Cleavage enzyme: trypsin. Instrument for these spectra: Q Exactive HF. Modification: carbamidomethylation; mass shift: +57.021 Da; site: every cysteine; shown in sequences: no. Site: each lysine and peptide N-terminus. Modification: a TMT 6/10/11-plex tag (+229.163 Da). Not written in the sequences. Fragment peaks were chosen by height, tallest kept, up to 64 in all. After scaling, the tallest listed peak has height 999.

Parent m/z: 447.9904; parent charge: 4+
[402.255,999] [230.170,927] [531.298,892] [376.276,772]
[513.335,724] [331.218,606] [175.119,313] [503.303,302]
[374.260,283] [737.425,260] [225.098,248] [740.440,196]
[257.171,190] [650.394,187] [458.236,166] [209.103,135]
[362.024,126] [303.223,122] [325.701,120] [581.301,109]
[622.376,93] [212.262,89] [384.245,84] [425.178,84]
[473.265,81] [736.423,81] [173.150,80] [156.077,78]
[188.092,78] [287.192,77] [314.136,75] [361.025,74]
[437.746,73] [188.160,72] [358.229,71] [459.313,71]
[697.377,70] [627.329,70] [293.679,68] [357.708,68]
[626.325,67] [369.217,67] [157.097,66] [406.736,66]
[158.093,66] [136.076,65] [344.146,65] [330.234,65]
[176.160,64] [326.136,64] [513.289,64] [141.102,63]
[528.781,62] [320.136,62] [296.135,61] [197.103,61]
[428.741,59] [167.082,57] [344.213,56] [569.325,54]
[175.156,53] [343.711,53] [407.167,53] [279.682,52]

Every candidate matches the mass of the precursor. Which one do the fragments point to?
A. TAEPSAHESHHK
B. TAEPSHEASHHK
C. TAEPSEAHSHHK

C; TAEPSEAHSHHK. Ion types: b and y; matched: 11 for A, 11 for B and 13 for C.

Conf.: very high, 99%
Fragment annotation: {"internal HS-CO": 197.103, "internal AH": 209.103, "internal HS": 225.098, "intact tag": 230.170, "y_2++": 257.171, "internal AHS": 296.135, "a_1": 303.223, "internal EPS": 314.136, "y_3++": 325.701, "b_1": 331.218, "y_4++": 369.217, "a_2": 374.260, "y_1": 376.276, "b_2-H2O": 384.245, "b_2": 402.255, "internal SEAH": 425.178, "y_5-H2O++": 428.741, "y_5++": 437.746, "y_6++": 473.265, "a_3": 503.303, "b_3-H2O": 513.289, "y_2": 513.335, "y_7-H2O++": 528.781, "b_3": 531.298, "y_8++": 581.301, "y_3": 650.394, "b_5-H2O": 697.377, "y_4": 737.425}